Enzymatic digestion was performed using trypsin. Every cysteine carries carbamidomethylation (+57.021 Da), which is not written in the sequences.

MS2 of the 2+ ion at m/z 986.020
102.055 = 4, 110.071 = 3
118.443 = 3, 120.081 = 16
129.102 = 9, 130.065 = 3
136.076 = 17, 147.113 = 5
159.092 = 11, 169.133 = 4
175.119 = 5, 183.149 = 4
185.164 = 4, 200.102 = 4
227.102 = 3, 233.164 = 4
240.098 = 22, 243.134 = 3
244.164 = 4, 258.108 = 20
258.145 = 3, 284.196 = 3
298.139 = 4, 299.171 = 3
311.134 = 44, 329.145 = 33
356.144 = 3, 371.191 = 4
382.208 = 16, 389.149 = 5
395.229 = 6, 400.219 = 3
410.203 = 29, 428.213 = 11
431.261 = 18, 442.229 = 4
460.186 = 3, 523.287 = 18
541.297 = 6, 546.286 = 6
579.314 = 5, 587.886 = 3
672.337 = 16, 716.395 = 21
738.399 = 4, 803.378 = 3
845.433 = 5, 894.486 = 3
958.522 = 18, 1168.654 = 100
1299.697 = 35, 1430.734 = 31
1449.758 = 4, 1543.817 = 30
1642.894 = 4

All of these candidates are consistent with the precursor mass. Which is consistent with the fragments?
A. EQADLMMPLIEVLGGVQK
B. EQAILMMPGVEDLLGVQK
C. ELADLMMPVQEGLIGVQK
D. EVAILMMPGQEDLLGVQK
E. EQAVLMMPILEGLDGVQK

E, that is, EQAVLMMPILEGLDGVQK.

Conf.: 0.99
Peak identities:
| m/z | ion |
|---|---|
| 102.06 | a1 |
| 129.10 | y1-H2O |
| 147.11 | y1 |
| 200.10 | internal QA |
| 240.10 | b2-H2O |
| 243.13 | internal LE |
| 258.11 | b2 |
| 258.15 | y2-NH3 |
| 284.20 | internal AVL |
| 299.17 | internal QAV |
| 311.13 | b3-H2O |
| 329.15 | b3 |
| 400.22 | a4 |
| 410.20 | b4-H2O |
| 428.21 | b4 |
| 431.26 | y4 |
| 523.29 | b5-H2O |
| 541.30 | b5 |
| 546.29 | y5 |
| 672.34 | b6 |
| 716.40 | y7 |
| 803.38 | b7 |
| 845.43 | y8 |
| 958.52 | y9 |
| 1168.65 | y11 |
| 1299.70 | y12 |
| 1430.73 | y13 |
| 1543.82 | y14 |
| 1642.89 | y15 |